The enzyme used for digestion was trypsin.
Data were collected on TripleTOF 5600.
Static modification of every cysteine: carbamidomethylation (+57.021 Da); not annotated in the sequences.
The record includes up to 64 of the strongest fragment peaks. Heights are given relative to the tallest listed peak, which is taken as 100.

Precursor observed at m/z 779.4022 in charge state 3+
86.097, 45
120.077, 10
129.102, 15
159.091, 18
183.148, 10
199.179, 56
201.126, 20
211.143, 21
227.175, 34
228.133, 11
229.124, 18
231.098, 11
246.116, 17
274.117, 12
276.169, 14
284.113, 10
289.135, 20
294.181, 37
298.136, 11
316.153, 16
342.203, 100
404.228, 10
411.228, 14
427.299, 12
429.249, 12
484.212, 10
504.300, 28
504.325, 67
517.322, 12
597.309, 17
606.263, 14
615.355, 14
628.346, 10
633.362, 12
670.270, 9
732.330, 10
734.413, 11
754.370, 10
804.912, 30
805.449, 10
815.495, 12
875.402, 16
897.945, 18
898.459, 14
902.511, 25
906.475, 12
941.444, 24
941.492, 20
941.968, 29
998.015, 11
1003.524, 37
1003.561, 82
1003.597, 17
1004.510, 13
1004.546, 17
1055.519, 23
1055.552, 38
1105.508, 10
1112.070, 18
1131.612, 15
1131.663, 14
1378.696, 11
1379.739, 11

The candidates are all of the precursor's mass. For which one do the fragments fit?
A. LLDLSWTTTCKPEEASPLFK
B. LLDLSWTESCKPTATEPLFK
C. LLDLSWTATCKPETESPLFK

B

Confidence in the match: 0.99
Peaks accounted for: 294.18 = y2, 504.33 = y4, 633.36 = y5, 734.41 = y6, 805.45 = y7, 906.48 = y8, 1003.56 = y9, 1131.66 = y10, 1378.70 = y12, 754.37 = y13^2, 804.91 = y14^2, 897.95 = y15^2, 941.44 = y16^2, 998.02 = y17^2, 1055.52 = y18^2, 1112.07 = y19^2, 227.18 = b2, 342.20 = b3, 129.10 = y1-18, 615.36 = y5-18, 199.18 = a2, 201.13 = LS internal, 211.14 = PL internal, 231.10 = TE internal, 289.14 = CK internal, 316.15 = DLS internal, 86.10 = Imm-L/I, 159.09 = Imm-W